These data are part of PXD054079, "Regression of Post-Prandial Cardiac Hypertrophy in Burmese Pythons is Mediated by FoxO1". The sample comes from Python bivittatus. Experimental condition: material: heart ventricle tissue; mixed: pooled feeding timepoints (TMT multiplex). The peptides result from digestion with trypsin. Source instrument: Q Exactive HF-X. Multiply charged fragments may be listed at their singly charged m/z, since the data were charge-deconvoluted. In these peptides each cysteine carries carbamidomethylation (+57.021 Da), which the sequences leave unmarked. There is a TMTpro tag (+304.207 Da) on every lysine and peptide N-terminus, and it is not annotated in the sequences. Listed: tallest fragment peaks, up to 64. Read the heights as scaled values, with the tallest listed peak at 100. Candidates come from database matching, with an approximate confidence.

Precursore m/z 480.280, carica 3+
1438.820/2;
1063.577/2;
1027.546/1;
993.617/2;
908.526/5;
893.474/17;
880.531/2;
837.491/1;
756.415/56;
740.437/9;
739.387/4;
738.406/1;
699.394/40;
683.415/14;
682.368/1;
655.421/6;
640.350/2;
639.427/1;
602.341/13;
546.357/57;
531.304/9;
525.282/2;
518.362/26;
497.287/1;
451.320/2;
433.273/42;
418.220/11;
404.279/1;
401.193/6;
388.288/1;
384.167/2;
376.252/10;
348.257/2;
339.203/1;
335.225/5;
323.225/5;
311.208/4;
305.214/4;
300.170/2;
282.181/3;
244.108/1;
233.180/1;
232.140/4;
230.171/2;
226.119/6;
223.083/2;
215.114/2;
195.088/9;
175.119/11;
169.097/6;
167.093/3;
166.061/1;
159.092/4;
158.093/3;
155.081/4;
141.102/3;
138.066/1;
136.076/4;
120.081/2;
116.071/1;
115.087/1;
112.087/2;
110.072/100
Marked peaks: 110.072 [H immonium]; 546.357 [b3+]; 756.415 [y7+]; 433.273 [b2+]; 699.394 [y6+]; 518.362 [a3+]; 893.474 [y8+]; 683.415 [b4+]; 602.341 [y5+]; 418.220 [y3+]; 175.119 [y1+]; 376.252 [b1+]; 531.304 [y4+]; 740.437 [b5+]; 195.088 [int. HG]; 169.097 [int. PA]; 655.421 [a4+]; 401.193 [y3-NH3+]; 226.119 [int. GPA]; 908.526 [b7+]; 159.092 [W immonium]; 155.081 [int. GP]; 232.140 [y2+]; 305.214 [cleaved tag]; 739.387 [y7-NH3+]; 141.102 [int. PA-CO]; 282.181 [int. PAI]; 158.093 [y1-NH3+]; 167.093 [int. HG-CO]; 525.282 [int. PAIWG]; 1063.577 [y10+]; 1438.820 [p+]; 880.531 [a7+]; 112.087 [R-NH3 immonium]; 215.114 [y2-NH3+]; 300.170 [int. IW]; 348.257 [a1+]; 837.491 [b6+]; 339.203 [int. GPAI]; 244.108 [int. WG]; 682.368 [y6-NH3+]
First choice: AGIHGPAIWGR
Estimated confidence: 99%
Elemental formula: C60[13C]7H104N18[15N]2O15
Calculated mass: 1437.8166 Da
Matched intensity: 92%
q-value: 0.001
Source protein: Nephronectin isoform X1 (NPNT, A0A9F5IIR6)
Taxon: Python bivittatus
Order not fixed by the main ion series: none